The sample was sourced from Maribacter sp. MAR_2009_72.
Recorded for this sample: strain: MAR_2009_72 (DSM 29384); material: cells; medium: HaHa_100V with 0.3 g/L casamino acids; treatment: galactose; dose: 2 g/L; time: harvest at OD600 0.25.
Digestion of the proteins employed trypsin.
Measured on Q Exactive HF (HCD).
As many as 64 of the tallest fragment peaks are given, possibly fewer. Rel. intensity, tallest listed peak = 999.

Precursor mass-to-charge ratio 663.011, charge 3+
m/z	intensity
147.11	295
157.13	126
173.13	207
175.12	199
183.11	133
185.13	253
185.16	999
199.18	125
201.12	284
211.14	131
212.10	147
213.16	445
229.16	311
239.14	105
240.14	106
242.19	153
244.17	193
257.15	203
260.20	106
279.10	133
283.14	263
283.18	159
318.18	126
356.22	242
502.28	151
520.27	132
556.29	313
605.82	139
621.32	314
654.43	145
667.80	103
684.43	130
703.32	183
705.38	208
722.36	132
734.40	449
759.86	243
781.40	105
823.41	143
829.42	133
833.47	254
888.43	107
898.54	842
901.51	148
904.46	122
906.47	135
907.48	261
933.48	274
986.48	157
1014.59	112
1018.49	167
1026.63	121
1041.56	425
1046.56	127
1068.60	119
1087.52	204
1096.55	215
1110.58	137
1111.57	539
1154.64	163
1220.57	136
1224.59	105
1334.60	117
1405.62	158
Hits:
- VIE[Methyl]ILANSDNGWEDAAKK (fairly high)
PTMs: methylation on E3 | Molecular formula: C87H139N23O30 | Calculated mass: 1986.0058 Da | Explained intensity: 25% | Backbone bonds with an ion: 9 of 17 | Order not fixed by the main ion series: V1-I2, S8-D9, G11-K17
Annotated peaks:
147.11	295	y1
157.13	126	unassigned
173.13	207	unassigned
175.12	199	unassigned
183.11	133	unassigned
185.13	253	unassigned
185.16	999	a2
199.18	125	unassigned
201.12	284	unassigned
211.14	131	unassigned
212.10	147	unassigned
213.16	445	b2
229.16	311	unassigned
239.14	105	unassigned
240.14	106	unassigned
242.19	153	unassigned
244.17	193	unassigned
257.15	203	unassigned
260.20	106	unassigned
279.10	133	unassigned
283.14	263	unassigned
283.18	159	unassigned
318.18	126	unassigned
356.22	242	b3
502.28	151	unassigned
520.27	132	unassigned
556.29	313	unassigned
605.82	139	unassigned
621.32	314	unassigned
654.43	145	unassigned
667.80	103	y12++
684.43	130	unassigned
703.32	183	y13++
705.38	208	unassigned
722.36	132	unassigned
734.40	449	unassigned
759.86	243	y14++
781.40	105	unassigned
823.41	143	unassigned
829.42	133	y7-H2O
833.47	254	unassigned
888.43	107	unassigned
898.54	842	unassigned
901.51	148	unassigned
904.46	122	y8
906.47	135	unassigned
907.48	261	unassigned
933.48	274	unassigned
986.48	157	unassigned
1014.59	112	unassigned
1018.49	167	y9
1026.63	121	unassigned
1041.56	425	unassigned
1046.56	127	unassigned
1068.60	119	unassigned
1087.52	204	unassigned
1096.55	215	unassigned
1110.58	137	unassigned
1111.57	539	unassigned
1154.64	163	unassigned
1220.57	136	y11
1224.59	105	unassigned
1334.60	117	y12
1405.62	158	y13